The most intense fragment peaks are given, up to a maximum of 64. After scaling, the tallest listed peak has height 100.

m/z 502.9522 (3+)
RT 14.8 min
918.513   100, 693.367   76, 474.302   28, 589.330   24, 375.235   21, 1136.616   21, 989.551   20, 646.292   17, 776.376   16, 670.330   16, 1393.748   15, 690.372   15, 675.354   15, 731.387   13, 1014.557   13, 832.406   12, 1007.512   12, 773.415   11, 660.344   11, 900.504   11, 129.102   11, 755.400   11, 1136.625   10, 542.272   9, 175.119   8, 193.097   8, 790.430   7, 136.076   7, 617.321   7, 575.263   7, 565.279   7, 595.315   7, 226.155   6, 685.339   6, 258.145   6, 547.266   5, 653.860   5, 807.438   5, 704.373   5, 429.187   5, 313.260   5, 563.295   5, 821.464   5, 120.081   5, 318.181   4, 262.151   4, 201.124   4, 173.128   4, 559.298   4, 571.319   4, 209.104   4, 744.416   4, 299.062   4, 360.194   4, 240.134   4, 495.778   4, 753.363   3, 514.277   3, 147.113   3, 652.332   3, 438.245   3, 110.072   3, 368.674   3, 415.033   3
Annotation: 147.113 [y1 +K], 438.245 [y4 +GPH], 693.367 [y7 +PSA], 821.464 [y8 +K], 918.513 [y9 +P], 989.551 [y10 +A], 1136.625 [y11 +F], 653.860 [y13^2 +GI], 1393.748 [y14 +S], 201.124 [b2 +LS], 258.145 [b3 +G], 589.330 [b6 +IFA], 129.102 [y1-H2O], 675.354 [y7-H2O], 900.504 [y9-H2O], 240.134 [b3-H2O], 571.319 [b6-H2O], 173.128 [a2], 226.155 [int(PK)], 318.181 [int(GIF)], 547.266 [int(PSAGPH)], 110.072 [imm. H], 120.081 [imm. F]
Likeliest peptide: LSGIFAPKPSAGPHK
Certainty: 0.99
Also possible: -
PTMs: none; Error: -0.4 ppm; Intensity explained: 49%; Backbone bonds with an ion: 10 of 14; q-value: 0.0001

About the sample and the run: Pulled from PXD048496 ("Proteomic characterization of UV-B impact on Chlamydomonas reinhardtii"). The origin of the sample is Chlamydomonas reinhardtii. Conditions of this sample: material: cells, membrane-enriched pellet; treatment: control (UV-B blocked); time: 16 h; medium: High Salt Medium. The digestion used trypsin. The spectra were recorded on Q Exactive HF.